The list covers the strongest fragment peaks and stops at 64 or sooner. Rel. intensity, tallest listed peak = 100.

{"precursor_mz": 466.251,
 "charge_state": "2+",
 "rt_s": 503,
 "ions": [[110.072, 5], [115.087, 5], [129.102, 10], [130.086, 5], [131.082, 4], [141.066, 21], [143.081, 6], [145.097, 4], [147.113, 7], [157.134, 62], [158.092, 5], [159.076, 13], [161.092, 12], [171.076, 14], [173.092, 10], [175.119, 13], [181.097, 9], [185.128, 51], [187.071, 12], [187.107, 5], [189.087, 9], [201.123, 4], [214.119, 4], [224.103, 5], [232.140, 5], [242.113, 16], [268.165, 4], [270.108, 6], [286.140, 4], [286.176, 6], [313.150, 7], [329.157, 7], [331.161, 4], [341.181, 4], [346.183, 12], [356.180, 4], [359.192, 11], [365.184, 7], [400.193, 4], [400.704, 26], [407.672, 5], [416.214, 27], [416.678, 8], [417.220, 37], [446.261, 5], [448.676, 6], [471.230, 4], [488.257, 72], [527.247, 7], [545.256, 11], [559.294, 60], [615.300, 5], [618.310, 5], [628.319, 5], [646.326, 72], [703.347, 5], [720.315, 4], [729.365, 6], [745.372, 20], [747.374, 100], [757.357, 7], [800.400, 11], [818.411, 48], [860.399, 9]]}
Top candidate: IATSAAANGR
Posterior probability: 0.99
PTMs: none
Molecular formula: C37H66N14O14
Calculated monoisotopic mass: 930.4883 Da
Cleavages seen: 9 of 9
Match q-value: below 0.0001
Neutral mass: 930.487 Da
Residues whose order the peaks leave open: none
Fragment matches:
ion	m/z
y1	175.119
y2	232.140
y3	346.183
y4	417.220
y5	488.257
y6	559.294
y7	646.326
y8	747.374
y9	818.411
b2	185.128
b3	286.176
y1-NH3	158.092
y3-NH3	329.157
y4-NH3	400.193
y5-NH3	471.230
y7-H2O	628.319
y8-H2O	729.365
y8-H2O²⁺	365.184
y9-H2O	800.400
y9-H2O²⁺	400.704
b3-H2O	268.165
a2	157.134
int AA-CO	115.087
int SA-CO	131.082
int SA-H2O	141.066
int AA	143.081
int AT-CO	145.097
int SA	159.076
int TS-CO	161.092
int TS-H2O	171.076
int AT	173.092
int TS	189.087
int AAA	214.119
int ATSA	331.161
Probably co-isolated: ADVTEGPDK/2 at m/z 466.22, with y1 147.113, b2 187.071, b3 286.140, y3 359.192, y4 416.214, y5 545.256, y7 745.372, y8 860.399

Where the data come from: Experimental condition: organism: Arabidopsis thaliana; strain: Col-0; material: purified chloroplasts from rosette leaves; time: about 9 weeks after sowing; medium: potting mix, short day (10 h light); extract: PreOmics iST lysis, S-trap tryptic digest. Peptides were generated by digestion with trypsin. The measurements used Q Exactive HF as the mass spectrometer and HCD for fragmentation.